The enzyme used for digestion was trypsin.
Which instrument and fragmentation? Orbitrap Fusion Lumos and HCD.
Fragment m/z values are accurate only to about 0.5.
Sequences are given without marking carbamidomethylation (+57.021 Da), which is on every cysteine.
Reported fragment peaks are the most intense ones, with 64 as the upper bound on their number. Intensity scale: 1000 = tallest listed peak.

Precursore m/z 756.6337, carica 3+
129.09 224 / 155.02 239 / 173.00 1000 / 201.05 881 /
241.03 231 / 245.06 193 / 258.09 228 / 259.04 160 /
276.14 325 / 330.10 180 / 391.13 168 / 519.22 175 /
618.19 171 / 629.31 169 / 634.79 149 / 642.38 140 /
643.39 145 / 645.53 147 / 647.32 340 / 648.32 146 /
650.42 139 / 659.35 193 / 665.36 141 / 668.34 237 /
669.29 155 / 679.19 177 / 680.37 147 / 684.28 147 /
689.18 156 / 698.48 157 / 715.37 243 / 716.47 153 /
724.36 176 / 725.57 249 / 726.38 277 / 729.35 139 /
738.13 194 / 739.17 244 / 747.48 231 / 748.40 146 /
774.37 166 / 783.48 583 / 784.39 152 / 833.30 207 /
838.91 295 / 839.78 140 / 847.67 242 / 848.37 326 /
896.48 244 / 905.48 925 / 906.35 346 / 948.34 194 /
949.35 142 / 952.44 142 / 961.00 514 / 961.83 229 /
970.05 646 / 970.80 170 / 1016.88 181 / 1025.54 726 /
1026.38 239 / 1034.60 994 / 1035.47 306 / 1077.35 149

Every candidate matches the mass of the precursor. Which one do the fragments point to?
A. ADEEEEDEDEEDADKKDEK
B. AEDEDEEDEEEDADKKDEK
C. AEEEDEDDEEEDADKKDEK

C, AEEEDEDDEEEDADKKDEK. Matching the b and y ions to the spectrum gives 10 for A, 12 for B and 16 for C.

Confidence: confident
Matched peaks: 129.09 y1-18; 173.00 a2; 201.05 b2; 258.09 y2-18; 276.14 y2; 330.10 b3; 391.13 y3; 519.22 y4; 629.31 y5-18; 647.32 y5; 648.32 y5 M+1; 668.34 y11(2+); 783.48 y13(2+); 833.30 y7; 847.67 y14(2+); 905.48 y15(2+); 948.34 y8; 949.35 y8 M+1; 970.05 y16(2+); 1025.54 y17-18(2+); 1034.60 y17(2+); 1077.35 y9